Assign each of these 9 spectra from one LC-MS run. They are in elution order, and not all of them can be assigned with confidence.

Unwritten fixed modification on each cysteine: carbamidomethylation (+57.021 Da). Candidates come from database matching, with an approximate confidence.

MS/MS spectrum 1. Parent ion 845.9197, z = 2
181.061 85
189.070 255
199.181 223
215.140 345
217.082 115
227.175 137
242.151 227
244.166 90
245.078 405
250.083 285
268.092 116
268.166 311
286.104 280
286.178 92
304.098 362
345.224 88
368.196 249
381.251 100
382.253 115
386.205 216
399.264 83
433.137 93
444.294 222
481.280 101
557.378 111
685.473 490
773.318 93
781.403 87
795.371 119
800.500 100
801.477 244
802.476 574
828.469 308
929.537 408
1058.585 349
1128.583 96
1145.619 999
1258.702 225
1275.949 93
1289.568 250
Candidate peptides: {"GMDELSEEDKLVVAR": "99%"}
Elemental formula: C70H119N19O27S; Precursor error: +0.3 ppm; Explained intensity: 47%; Cleavages seen: 11 of 14; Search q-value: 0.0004; Neutral mass: 1689.825 Da
Ion assignments: b(2) 189.070, SE internal 217.082, DE internal 245.078, b(3) 304.098, y(3) 345.224, b(4) 433.137, y(4) 444.294, y(5) 557.378, y(6) 685.473, y(7) 800.500, y(8) 929.537, y(9) 1058.585, y(10)-NH3 1128.583, y(10) 1145.619, y(11) 1258.702

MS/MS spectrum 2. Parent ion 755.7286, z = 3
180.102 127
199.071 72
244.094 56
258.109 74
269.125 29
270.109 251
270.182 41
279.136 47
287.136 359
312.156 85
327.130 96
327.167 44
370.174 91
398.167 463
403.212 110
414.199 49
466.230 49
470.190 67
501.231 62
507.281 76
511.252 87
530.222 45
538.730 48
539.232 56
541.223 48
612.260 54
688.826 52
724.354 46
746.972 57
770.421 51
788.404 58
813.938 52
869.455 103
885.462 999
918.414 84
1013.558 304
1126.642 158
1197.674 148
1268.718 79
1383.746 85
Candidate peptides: {"(+26.02)-AGDQIQSGVDAAIKPGNTLPMR": "85%", "anything else": "15%"}
Precursor error: +2.5 ppm; Explained intensity: 68%; Cleavages seen: 13 of 21; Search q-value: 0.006; Neutral mass: 2264.164 Da
Ion assignments: DQ internal 244.094, DAA internal 258.109, PGN internal 269.125, b(3) 270.109, a(4) 370.174, b(4) 398.167, y(3) 403.212, GDQI internal 414.199, y(9)²⁺ 507.281, b(5) 511.252, y(15)²⁺ 770.421, y(7) 788.404, y(16)²⁺ 813.938, y(17)-NH3²⁺ 869.455, y(8) 885.462, y(9) 1013.558, y(10) 1126.642, y(11) 1197.674, y(12) 1268.718, y(13) 1383.746

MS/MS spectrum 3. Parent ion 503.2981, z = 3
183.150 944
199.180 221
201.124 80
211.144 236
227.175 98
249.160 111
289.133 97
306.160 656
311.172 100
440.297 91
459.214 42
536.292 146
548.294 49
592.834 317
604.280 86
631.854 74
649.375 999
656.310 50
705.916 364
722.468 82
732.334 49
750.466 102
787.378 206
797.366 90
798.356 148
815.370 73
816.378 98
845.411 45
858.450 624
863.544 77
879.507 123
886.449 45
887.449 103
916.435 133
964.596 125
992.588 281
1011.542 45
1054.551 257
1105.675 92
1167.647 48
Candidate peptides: {"PILIGRPNVIEMR": "99%"}
Elemental formula: C67H118N20O17S; Precursor error: +1.3 ppm; Explained intensity: 68%; Cleavages seen: 7 of 12; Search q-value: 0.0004; Neutral mass: 1506.872 Da
Ion assignments: a(2) 183.150, IL-CO internal 199.180, b(2) 211.144, IL internal 227.175, y(2)-NH3 289.133, y(2) 306.160, PNV internal 311.172, LIGR internal 440.297, y(9)²⁺ 536.292, y(4) 548.294, y(10)²⁺ 592.834, y(11)²⁺ 649.375, y(12)²⁺ 705.916, y(7) 858.450, y(9)-NH3 1054.551

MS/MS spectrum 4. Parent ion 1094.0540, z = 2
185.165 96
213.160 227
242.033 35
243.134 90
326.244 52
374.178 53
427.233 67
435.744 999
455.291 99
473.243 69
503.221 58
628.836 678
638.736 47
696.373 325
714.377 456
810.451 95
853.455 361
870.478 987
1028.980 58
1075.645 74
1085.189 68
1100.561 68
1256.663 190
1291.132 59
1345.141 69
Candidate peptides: {"LVIEMETN(+0.98)GTIDPEEAIRR": "90%"}
Elemental formula: C92H155N25O34S; Precursor error: +2.1 ppm; Explained intensity: 61%; Cleavages seen: 5 of 18; Neutral mass: 2186.093 Da
Ion assignments: a(2) 185.165, b(2) 213.160, IE internal 243.134, b(3) 326.244, IEM internal 374.178, b(4) 455.291, VIEM internal 473.243, IEME internal 503.221, y(11)²⁺ 628.836, PEEAIR internal 696.373, y(7)-NH3 853.455, y(7) 870.478, y(11) 1256.663

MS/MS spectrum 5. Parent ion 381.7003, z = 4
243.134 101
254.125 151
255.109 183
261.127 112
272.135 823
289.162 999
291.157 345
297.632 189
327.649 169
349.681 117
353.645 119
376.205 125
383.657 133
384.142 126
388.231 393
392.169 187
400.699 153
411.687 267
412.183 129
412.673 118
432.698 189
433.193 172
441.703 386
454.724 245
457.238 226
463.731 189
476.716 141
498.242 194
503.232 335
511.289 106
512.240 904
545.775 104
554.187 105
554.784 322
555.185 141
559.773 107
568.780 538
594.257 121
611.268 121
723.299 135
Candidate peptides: {"AKLESLVEDLVNR + a calcium ion in place of two protons (+37.947 Da) (site open)": "90%"}
Neutral mass: 1522.772 Da
Ion assignments: LE internal 243.134, y(2)-NH3 272.135, y(2) 289.162, y(5)²⁺ 327.649, y(6)-NH3²⁺ 383.657, y(3) 388.231, y(6)²⁺ 392.169, y(7)-H2O²⁺ 432.698, y(7)-NH3²⁺ 433.193, y(7)²⁺ 441.703, y(8)²⁺ 498.242, b(9)-H2O²⁺ 503.232, b(5)-H2O 511.289, b(9)²⁺ 512.240, b(10)-H2O²⁺ 559.773, b(10)²⁺ 568.780

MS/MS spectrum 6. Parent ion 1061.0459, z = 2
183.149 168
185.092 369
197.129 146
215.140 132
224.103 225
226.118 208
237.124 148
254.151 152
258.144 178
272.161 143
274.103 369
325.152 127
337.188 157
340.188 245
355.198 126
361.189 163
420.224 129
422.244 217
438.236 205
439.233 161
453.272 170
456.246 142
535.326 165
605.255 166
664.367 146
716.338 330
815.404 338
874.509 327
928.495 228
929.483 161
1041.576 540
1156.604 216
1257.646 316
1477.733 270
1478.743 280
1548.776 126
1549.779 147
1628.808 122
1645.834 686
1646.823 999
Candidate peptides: {"LGTTTPAGYTDLLVNYTYR at M+2": "99%"}
Elemental formula: C96H147N23O31; Explained intensity: 59%; Cleavages seen: 11 of 18; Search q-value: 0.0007; Neutral mass: 2120.077 Da (M+2 peak)
Ion assignments: PAG internal 226.118, b(3)-H2O 254.151, b(3) 272.161, b(4)-H2O 355.198, y(3) 439.233, b(5)-H2O 456.246, PAGYTD internal 605.255, y(5) 716.338, y(6) 815.404, y(7) 928.495, y(8) 1041.576, y(9) 1156.604, y(10) 1257.646, y(12) 1477.733, y(12) 13C 1478.743, y(13) 1548.776, y(13) 13C 1549.779, y(14)-NH3 1628.808, y(14) 1645.834, y(14) 13C 1646.823

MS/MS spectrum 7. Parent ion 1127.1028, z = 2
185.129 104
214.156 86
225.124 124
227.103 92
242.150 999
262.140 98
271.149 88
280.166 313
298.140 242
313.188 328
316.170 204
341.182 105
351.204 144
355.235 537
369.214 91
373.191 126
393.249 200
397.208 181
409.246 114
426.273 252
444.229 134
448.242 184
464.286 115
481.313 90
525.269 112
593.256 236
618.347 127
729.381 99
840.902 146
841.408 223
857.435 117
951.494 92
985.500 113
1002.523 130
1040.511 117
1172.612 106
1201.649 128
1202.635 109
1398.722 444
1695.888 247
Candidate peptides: {"LQLAMPSLPEAVQQQGISVDK at M+1": "99%"}
Elemental formula: C98H166N26O32S; Explained intensity: 68%; Cleavages seen: 9 of 20; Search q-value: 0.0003; Neutral mass: 2252.191 Da (M+1 peak)
Ion assignments: LA internal 185.129, a(2) 214.156, b(2)-NH3 225.124, PE internal 227.103, b(2) 242.150, y(2) 262.140, PEA internal 298.140, QLA internal 313.188, LAM internal 316.170, b(3) 355.235, PEAV internal 397.208, b(4)-NH3 409.246, b(4) 426.273, QLAM internal 444.229, y(4) 448.242, PEAVQ internal 525.269, y(6) 618.347, y(7)-NH3 729.381, y(8)-NH3 857.435, y(9)-NH3 985.500, y(9) 1002.523, y(13) 1398.722, y(16) 1695.888

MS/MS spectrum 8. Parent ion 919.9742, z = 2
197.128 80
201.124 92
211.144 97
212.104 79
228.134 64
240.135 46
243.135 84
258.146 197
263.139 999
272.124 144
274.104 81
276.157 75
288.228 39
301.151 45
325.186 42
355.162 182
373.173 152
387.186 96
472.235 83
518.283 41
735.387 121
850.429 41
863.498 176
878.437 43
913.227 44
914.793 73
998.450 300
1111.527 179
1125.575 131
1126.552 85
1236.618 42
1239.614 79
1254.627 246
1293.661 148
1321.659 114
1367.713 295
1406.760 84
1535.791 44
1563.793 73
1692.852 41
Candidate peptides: {"VGDTVIEFDLPLLEEK plus a sodium ion in place of a proton (+21.982 Da), site not determined": "90%"}
Neutral mass: 1837.934 Da
Ion assignments: TV internal 201.124, LP internal 211.144, IE internal 243.135, y(2)-H2O 258.146, b(3) 272.124, GDT internal 274.104, y(2) 276.157, b(4)-H2O 355.162, b(4) 373.173, y(3)-H2O 387.186, b(5) 472.235, y(4) 518.283, b(9) 998.450, b(10) 1111.527, y(9) 1125.575, y(10)-H2O 1236.618, y(10) 1254.627, b(12) 1321.659, y(11) 1367.713, a(14) 1535.791, b(14) 1563.793, b(15) 1692.852

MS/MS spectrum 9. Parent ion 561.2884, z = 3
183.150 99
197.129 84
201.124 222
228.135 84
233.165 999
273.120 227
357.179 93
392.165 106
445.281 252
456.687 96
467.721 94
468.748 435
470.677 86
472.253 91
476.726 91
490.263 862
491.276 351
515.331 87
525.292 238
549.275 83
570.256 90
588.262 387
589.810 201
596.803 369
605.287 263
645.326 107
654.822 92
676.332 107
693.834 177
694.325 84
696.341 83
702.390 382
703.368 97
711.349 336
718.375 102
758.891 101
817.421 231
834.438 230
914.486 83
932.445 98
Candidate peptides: {"FINELLPVIDSLDR with a calcium ion in place of two protons (+37.947 Da) (unlocalised)": "40%", "anything else": "60%"}
Neutral mass: 1680.843 Da
Ion assignments: PV internal 197.129, SL internal 201.124, IN internal 228.135, a(2) 233.165, y(2)-NH3 273.120, y(4)-H2O 472.253, y(4) 490.263, y(5)-NH3 588.262, y(5) 605.287, y(11)-H2O²⁺ 645.326, y(12)²⁺ 711.349, y(6) 718.375, y(13)-H2O²⁺ 758.891, y(8) 914.486

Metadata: Urea denaturation, TCEP reduction, chloroacetamide alkylation, LysC and trypsin digestion, C18 stage-tip desalting; nanoLC (C18, 120 min gradient) on Q Exactive, DDA, HCD. Conditions of this sample: organism: Escherichia coli prey with Bdellovibrio bacteriovorus predator; strain: B. bacteriovorus HD100 Δbd0875 on E. coli S17-1; material: empty bdelloplasts enriched by Percoll gradient; genotype: predator deletion of bd0875 (MIDAS adhesin). Proteins were digested with trypsin. The instrument was Q Exactive, and the fragmentation method was HCD.